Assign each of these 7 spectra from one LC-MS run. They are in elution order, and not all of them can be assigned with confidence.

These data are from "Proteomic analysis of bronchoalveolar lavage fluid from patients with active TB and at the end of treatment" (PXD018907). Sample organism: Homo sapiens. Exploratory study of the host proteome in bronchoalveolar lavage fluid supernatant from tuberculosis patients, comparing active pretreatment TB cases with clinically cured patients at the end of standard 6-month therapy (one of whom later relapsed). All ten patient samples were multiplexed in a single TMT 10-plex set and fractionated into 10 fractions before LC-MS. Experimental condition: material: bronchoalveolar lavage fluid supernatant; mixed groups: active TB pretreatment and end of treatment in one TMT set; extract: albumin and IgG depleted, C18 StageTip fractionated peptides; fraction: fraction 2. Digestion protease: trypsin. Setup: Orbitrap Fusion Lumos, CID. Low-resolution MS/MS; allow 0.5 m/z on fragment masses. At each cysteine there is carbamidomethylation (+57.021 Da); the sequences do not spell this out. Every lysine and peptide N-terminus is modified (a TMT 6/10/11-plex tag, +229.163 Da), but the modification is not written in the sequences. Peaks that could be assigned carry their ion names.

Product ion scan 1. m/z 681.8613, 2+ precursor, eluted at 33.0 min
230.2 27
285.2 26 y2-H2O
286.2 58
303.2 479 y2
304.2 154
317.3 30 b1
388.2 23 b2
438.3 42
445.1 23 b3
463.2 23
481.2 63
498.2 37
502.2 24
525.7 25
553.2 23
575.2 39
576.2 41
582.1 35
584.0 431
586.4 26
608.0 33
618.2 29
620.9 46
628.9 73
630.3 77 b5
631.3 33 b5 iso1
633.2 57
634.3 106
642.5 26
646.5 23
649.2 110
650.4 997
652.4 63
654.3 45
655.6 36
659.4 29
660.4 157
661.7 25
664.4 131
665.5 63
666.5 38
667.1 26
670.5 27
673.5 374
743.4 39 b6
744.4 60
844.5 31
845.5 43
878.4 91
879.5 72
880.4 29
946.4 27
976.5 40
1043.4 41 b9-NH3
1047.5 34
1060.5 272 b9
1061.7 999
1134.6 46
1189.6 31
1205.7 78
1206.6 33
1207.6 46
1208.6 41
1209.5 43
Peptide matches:
  SAGGQLTTDQR	99%
Precursor neutral mass: 1361.708 Da

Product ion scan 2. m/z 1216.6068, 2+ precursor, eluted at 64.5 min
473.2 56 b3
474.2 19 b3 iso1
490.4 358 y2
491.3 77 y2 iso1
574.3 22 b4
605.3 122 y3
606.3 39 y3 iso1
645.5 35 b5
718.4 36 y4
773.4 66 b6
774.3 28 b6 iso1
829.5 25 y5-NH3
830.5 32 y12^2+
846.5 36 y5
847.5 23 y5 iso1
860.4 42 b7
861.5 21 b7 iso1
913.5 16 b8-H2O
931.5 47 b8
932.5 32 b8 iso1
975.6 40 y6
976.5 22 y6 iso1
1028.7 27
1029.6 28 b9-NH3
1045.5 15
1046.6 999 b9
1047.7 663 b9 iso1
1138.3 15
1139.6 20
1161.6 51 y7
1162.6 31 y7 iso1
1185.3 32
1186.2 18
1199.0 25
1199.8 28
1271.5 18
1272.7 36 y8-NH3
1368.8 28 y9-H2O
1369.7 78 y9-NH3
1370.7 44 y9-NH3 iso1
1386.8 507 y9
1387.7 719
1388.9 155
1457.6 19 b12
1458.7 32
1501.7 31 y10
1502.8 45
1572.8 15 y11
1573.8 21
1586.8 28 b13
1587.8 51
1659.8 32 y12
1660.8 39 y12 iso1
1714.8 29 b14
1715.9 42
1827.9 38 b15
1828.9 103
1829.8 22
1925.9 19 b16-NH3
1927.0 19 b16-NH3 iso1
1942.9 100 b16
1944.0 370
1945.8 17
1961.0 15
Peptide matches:
  GGETAQSADPQWEQLN[+0.9840]NK	95%
Precursor neutral mass: 2431.199 Da

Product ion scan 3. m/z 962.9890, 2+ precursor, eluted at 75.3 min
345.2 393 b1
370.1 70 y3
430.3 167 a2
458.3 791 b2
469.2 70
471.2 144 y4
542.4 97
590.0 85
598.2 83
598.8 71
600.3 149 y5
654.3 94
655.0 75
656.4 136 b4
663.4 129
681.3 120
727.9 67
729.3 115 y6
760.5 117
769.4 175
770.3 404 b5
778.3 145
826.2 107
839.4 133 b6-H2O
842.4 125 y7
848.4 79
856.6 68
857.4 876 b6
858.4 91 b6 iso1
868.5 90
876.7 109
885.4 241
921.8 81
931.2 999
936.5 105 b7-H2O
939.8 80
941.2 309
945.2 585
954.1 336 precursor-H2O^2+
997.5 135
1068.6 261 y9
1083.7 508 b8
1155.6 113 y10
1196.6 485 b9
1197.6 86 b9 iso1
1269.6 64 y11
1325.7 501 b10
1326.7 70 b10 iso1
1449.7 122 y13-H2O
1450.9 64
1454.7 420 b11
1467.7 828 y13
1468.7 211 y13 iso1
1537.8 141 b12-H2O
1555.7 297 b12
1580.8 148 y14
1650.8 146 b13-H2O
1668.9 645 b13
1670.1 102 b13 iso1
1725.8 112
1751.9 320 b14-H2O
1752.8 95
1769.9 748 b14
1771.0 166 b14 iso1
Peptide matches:
  DIPTNSPELEETLTH	99%
Precursor neutral mass: 1923.963 Da

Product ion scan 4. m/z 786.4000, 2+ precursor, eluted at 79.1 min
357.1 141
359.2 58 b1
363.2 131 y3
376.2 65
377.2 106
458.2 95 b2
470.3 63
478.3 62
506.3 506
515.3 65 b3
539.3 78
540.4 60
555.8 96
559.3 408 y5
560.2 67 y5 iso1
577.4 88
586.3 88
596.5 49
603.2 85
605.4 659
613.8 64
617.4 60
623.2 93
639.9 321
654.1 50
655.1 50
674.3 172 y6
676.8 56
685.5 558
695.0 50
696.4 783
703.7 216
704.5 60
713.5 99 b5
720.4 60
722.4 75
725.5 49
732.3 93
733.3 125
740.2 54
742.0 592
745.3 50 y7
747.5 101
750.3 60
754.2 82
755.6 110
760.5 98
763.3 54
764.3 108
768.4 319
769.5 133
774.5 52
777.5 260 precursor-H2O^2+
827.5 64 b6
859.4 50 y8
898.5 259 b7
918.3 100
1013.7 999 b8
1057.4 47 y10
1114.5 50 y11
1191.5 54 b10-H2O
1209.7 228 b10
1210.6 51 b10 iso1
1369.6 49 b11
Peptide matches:
  EVGPTNADPVCLA	99%
Precursor neutral mass: 1570.785 Da

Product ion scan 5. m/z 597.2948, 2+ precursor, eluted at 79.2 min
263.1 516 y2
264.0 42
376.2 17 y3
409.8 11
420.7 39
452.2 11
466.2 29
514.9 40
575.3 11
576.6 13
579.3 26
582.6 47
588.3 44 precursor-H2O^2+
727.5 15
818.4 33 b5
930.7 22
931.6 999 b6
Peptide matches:
  NQADCIPF	65%
  other	35%
Precursor neutral mass: 1192.575 Da

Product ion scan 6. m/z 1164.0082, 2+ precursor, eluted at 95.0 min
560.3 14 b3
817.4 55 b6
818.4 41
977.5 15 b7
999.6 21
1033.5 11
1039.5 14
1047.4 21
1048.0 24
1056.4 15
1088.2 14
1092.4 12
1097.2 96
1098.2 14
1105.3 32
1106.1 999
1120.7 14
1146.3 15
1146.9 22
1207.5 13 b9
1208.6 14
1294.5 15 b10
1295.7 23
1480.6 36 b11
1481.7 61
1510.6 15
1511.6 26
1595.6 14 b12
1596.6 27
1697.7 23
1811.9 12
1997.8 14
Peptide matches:
  GSWGTVCDDSWDTNDANVV	90%
Precursor neutral mass: 2326.002 Da

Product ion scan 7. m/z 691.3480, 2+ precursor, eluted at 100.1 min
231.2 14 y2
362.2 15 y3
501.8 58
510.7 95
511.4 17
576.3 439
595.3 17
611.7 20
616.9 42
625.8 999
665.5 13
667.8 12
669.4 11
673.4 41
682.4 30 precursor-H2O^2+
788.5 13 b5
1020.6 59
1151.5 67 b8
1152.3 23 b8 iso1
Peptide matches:
  DLDSQTMMVL	85%
  other	15%
Precursor neutral mass: 1380.681 Da